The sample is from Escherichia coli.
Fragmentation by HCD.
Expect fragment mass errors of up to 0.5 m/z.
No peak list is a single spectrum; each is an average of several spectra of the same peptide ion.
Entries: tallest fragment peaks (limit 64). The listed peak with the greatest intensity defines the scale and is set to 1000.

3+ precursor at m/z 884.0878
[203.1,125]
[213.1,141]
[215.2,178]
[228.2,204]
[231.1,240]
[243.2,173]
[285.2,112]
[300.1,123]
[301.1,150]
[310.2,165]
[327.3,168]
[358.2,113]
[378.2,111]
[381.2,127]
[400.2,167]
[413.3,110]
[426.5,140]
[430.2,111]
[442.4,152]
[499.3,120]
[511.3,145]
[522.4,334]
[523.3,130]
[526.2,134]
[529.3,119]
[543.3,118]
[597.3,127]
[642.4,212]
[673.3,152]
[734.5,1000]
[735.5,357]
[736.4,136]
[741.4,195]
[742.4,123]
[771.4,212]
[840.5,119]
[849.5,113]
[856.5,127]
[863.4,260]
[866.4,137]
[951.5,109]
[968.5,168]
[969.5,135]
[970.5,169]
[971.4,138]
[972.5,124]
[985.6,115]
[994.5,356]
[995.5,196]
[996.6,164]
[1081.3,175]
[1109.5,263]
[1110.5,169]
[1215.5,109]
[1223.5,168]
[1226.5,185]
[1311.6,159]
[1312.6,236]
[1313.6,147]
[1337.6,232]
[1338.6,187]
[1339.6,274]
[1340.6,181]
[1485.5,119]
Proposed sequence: LEDGQVVVQVVM(ox)NNDMEPDSIFR [very strong]
Molecular formula: C112H180N30O40S2 | Theoretical neutral mass: 2649.2415 Da | Protein match: tRNA-modifying protein YgfZ (ygfZ, P0ADE8) | Organism: Escherichia coli | Stretches of unproven order: L1-E2, G4-Q5, V10-M12, P18-D19, S20-R23
Peak annotations: 522.4 (y4+), 734.5 (y6+), 863.4 (y7+), 994.5 (y8+), 1109.5 (y9+), 1223.5 (y10+), 1337.6 (y11+), 243.2 (b2+), 358.2 (b3+), 543.3 (b5+), 642.4 (b6+), 741.4 (b7+), 840.5 (b8+), 968.5 (b9+), 771.4 (b14++), 526.2 (b5-NH3+), 951.5 (b9-NH3+), 215.2 (a2+), 523.3 (y4+ 13C), 735.5 (y6+ 13C), 995.5 (y8+ 13C), 1110.5 (y9+ 13C), 1338.6 (y11+ 13C)